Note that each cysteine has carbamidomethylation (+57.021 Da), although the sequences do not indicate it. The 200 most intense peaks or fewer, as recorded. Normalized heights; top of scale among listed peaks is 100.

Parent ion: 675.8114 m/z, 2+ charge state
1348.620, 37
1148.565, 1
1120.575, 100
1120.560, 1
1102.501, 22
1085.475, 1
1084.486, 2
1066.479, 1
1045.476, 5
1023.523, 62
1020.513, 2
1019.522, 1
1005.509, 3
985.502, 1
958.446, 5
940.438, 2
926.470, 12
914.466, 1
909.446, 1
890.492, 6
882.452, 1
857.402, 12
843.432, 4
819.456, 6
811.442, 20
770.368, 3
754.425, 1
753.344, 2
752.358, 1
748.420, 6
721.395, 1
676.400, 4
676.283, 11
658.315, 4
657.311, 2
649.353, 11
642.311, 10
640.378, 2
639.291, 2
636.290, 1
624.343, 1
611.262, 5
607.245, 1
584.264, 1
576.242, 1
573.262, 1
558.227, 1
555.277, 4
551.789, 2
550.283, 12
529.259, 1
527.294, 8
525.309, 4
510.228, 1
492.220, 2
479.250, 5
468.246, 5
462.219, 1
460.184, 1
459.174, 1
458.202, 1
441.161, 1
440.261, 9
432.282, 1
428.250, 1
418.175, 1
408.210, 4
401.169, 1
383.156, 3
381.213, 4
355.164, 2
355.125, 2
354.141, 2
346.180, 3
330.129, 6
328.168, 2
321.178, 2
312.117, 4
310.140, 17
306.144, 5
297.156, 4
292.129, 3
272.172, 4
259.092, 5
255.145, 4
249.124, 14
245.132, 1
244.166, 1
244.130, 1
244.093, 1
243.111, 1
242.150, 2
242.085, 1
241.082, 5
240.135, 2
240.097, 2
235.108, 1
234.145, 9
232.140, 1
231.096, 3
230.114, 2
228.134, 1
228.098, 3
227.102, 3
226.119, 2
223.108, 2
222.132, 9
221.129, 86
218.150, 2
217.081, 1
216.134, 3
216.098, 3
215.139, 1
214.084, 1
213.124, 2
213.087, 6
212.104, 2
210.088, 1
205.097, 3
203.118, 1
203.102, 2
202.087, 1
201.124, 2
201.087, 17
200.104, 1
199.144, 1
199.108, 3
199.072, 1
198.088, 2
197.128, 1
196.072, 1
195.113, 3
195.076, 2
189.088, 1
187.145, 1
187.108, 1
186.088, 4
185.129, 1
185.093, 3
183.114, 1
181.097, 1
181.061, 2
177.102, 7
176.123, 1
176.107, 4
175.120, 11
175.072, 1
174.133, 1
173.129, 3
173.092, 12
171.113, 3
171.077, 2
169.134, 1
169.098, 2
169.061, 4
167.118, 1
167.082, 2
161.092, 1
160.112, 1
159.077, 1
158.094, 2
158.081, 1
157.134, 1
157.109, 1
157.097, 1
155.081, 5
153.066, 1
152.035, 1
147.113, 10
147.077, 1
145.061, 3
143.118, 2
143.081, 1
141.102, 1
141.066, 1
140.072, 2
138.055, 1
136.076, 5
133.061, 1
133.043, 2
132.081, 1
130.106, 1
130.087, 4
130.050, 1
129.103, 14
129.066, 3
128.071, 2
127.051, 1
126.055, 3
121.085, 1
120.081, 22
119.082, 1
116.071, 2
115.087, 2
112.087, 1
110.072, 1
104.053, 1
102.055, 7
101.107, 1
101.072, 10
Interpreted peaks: 147.113 y1+, 234.145 y2+, 381.213 y3+, 468.246 y4+, 555.277 y5+, 642.311 y6+, 770.368 y7+, 857.402 y8+, 958.446 y9+, 1045.476 y10+, 1102.501 y11+, 249.124 b2+, 306.144 b3+, 129.103 y1-H2O+, 130.087 y1-NH3+, 216.134 y2-H2O+, 752.358 y7-H2O+, 753.344 y7-NH3+, 940.438 y9-H2O+, 1084.486 y11-H2O+, 1085.475 y11-NH3+, 221.129 a2+, 292.129 internal-FGS, 101.072 imm(Q), 101.107 imm(K), 120.081 imm(F), 121.085 imm(F) 13C, 130.106 y1-H2O+ 13C, 222.132 a2+ 13C
Peptide: TFGSTSQSSSFSK
Confidence in the match: 0.99
Lower-ranked matches: none found
Chemical formula: C57H87N15O23
Theoretical neutral mass: 1349.6099 Da
Intensity explained: 29%
Backbone bonds with an ion: 11 of 12
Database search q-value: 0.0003
Source protein: Zinc finger protein 644 (ZNF644, Q9H582)
Position in protein: 664-676
Observed mass: 1349.608 Da

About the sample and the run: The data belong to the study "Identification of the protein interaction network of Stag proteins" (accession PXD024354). Sample source (organism): Homo sapiens. Digestion was done with trypsin. Instrument: Q Exactive. Charge deconvolution was applied to those fragments whose charge was readable.